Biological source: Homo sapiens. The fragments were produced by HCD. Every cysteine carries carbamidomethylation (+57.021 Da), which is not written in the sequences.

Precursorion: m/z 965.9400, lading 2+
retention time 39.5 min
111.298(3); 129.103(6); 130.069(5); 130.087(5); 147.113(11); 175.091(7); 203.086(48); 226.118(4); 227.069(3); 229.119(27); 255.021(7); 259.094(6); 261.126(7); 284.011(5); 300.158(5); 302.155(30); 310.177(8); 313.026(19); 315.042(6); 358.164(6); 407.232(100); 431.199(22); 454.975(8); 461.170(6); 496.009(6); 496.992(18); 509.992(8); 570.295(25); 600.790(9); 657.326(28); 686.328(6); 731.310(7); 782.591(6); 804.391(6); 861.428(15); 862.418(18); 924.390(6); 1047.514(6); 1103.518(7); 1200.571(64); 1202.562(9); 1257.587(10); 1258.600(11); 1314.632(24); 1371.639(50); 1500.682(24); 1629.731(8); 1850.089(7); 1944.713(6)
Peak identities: y(1) at 147.113, y(2) at 310.177, y(3) at 407.232, y(4) at 570.295, y(5) at 657.326, y(6) at 804.391, y(7) at 861.428, y(10) at 1103.518, y(11) at 1200.571, y(11)++ at 600.790, y(12) at 1257.587, y(13) at 1314.632, y(14) at 1371.639, y(14)++ at 686.328, y(15) at 1500.682, y(16) at 1629.731, b(2) at 203.086, b(3) at 302.155, b(4) at 431.199, b(8) at 731.310, y(1)-H2O at 129.103, y(1)-NH3 at 130.087, b(11)-H2O at 924.390, a(2) at 175.091, internal VE at 229.119, internal EE at 259.094, internal YP at 261.126, internal AVE at 300.158, internal VEE at 358.164, y(12) isotope at 1258.600
Plausible peptides: {"MAVEEGGGPGGQGFSYPYK": 0.99}
PTMs: none; Molecular formula: C86H123N21O28S; Monoisotopic mass: 1929.8567 Da; Protein: Bone morphogenetic protein 7 (BMP7, P18075); Organism: Homo sapiens; Residues whose order the peaks leave open: M1-A2, G10-Q12